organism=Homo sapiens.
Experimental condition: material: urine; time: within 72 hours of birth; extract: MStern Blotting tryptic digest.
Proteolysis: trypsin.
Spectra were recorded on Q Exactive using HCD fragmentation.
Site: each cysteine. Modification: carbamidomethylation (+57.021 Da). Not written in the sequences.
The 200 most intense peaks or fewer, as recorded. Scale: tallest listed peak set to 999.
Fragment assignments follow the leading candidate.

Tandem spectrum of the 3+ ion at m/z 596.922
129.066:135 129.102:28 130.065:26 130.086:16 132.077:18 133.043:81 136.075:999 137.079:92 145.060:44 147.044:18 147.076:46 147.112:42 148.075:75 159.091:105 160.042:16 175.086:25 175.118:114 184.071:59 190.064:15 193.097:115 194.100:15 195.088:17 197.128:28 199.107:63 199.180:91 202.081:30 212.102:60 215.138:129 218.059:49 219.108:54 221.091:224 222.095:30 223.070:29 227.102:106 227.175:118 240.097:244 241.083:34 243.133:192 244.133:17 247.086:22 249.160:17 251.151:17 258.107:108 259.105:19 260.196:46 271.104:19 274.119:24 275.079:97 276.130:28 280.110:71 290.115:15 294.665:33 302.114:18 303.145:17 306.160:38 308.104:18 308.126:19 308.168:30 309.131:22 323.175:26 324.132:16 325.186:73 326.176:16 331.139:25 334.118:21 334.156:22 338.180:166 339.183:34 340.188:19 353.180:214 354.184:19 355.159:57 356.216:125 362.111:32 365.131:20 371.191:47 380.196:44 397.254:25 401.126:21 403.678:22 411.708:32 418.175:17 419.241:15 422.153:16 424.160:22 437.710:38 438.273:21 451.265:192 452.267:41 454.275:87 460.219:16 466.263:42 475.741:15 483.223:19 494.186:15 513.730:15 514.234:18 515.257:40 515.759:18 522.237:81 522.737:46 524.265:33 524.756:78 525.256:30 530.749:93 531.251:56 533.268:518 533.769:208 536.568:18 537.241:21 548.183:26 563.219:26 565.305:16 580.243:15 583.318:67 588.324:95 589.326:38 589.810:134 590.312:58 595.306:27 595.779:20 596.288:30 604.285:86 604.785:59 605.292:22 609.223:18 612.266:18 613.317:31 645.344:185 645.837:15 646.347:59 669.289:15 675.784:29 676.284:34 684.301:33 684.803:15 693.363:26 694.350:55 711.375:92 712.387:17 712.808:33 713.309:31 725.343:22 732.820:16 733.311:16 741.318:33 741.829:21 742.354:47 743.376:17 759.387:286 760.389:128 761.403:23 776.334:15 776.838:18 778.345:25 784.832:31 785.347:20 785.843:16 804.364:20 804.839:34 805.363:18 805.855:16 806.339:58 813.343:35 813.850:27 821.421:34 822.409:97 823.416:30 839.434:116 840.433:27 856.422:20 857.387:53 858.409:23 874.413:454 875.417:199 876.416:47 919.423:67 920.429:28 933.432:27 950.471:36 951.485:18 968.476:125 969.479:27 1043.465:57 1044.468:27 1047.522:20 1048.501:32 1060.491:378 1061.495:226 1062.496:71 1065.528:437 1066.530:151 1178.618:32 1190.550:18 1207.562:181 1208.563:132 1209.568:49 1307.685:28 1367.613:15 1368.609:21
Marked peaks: imm C(cam) at 133.043; imm Y at 136.075; imm Y isotope at 137.079; int(GS) at 145.060; imm W at 159.091; y1 at 175.118; int(GSG-H2O) at 184.071; int(GC-CO) at 190.064; a2 at 193.097; a2 isotope at 194.100; int(GH) at 195.088; int(GSG) at 202.081; int(GC) at 218.059; b2 at 221.091; b2 isotope at 222.095; int(HL) at 251.151; int(GSGG) at 259.105; int(WD-CO) at 274.119; int(GGC) at 275.079; int(CF-CO) at 280.110; b3-H2O at 290.115; y4(2+) at 294.665; int(WD) at 302.114; int(FW-CO) at 306.160; int(CF) at 308.104; b3 at 308.126; int(GHL) at 308.168; int(NGH) at 309.131; y5(2+) at 323.175; int(FW) at 334.156; y2 at 338.180; y2 isotope at 339.183; int(SGGC) at 362.111; y6(2+) at 380.196; y7(2+) at 437.710; y3 at 451.265; y3 isotope at 452.267; int(CFW) at 494.186; y8-NH3(2+) at 522.237; y8-NH3(2+) isotope at 522.737; y8(2+) at 530.749; y8(2+) isotope at 531.251; int(FWDN) at 563.219; y4 at 588.324; y4 isotope at 589.326; y9(2+) at 604.285; y9(2+) isotope at 604.785; y9(2+) 2nd isotope at 605.292; y5 at 645.344; y5 isotope at 646.347; y10-NH3(2+) at 675.784; y10-NH3(2+) isotope at 676.284; y10(2+) at 684.301; y10(2+) isotope at 684.803; y11(2+) at 712.808; y11(2+) isotope at 713.309; y12(2+) at 741.318; y6-NH3 at 742.354; y6 at 759.387; y6 isotope at 760.389; y13(2+) at 784.832; y14-NH3(2+) at 804.839; y14(2+) at 813.343; y14(2+) isotope at 813.850; y7-NH3 at 857.387; y7 at 874.413; y7 isotope at 875.417; y7 2nd isotope at 876.416; y8-NH3 at 1043.465; y8-NH3 isotope at 1044.468; y8 at 1060.491; y8 isotope at 1061.495; y8 2nd isotope at 1062.496; y9 at 1207.562; y9 isotope at 1208.563; y9 2nd isotope at 1209.568
ID: YGSGGCFWDNGHLYR
How sure: very strong
Other candidates: -
Modified residues: only the fixed ones
Chemical formula: C80H105N23O23S
Calculated monoisotopic mass: 1787.7474 Da
Bonds covered: 14 of 14
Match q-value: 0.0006
Measured neutral mass: 1787.744 Da
Residues whose order the peaks leave open: none